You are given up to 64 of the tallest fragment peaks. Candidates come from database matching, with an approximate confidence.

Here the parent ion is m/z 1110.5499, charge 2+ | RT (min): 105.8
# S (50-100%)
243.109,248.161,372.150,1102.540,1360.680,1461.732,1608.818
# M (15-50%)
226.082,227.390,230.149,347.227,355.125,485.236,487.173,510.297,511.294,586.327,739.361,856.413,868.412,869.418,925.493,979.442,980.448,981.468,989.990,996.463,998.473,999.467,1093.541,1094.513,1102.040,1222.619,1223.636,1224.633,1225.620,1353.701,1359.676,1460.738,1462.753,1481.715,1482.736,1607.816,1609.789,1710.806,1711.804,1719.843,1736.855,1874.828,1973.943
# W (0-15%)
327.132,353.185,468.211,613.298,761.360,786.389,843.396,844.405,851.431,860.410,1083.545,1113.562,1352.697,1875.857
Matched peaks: 226.082 -> b2-NH3, 230.149 -> y2-H2O, 243.109 -> b2, 248.161 -> y2, 347.227 -> y3, 355.125 -> b3-NH3, 372.150 -> b3, 468.211 -> b4-NH3, 485.236 -> b4, 510.297 -> y4, 613.298 -> b5, 739.361 -> y7, 761.360 -> b13-NH3²⁺, 843.396 -> b7-H2O, 844.405 -> b7-H2O isotope, 868.412 -> y8, 869.418 -> y8 isotope, 979.442 -> y9-NH3, 980.448 -> b8-H2O, 996.463 -> y9, 998.473 -> b8, 1093.541 -> b9-H2O, 1094.513 -> b9-NH3, 1102.040 -> prec-NH3²⁺, 1222.619 -> y11, 1224.633 -> b10, 1352.697 -> b11, 1353.701 -> b11 isotope, 1359.676 -> y12, 1360.680 -> y12 isotope, 1460.738 -> y13, 1461.732 -> y13 isotope, 1481.715 -> b12, 1607.816 -> y14, 1710.806 -> b15
Assignment: NQELQFTHILQEGGDYVTK - 99%
Mods: none
Error: -0.3 ppm
Share of listed intensity explained: 62%
Source protein: Cell division protein FtsA (ftsA, A0A0H2ZPT5)
Residues: 221-239
Species: Streptococcus pneumoniae

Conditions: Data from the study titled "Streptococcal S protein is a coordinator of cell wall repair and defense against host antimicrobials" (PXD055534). The sample material stems from Streptococcus pneumoniae D39. The study examines how the conserved streptococcal S protein (Ess) coordinates cell wall repair and modification in Streptococcus pneumoniae. Proteins interacting with the S protein were identified by GFP-Trap pull-down of a GFP-Ess fusion strain compared with a strain expressing GFP alone as a negative control, followed by LC-MS/MS. Sample conditions: strain: D39; material: cell lysate; medium: C+Y medium; time: exponential phase (OD600 0.2); extract: GFP-Trap pull-down. Digestion: trypsin. The experiment used Orbitrap Exploris 480 as its mass spectrometer.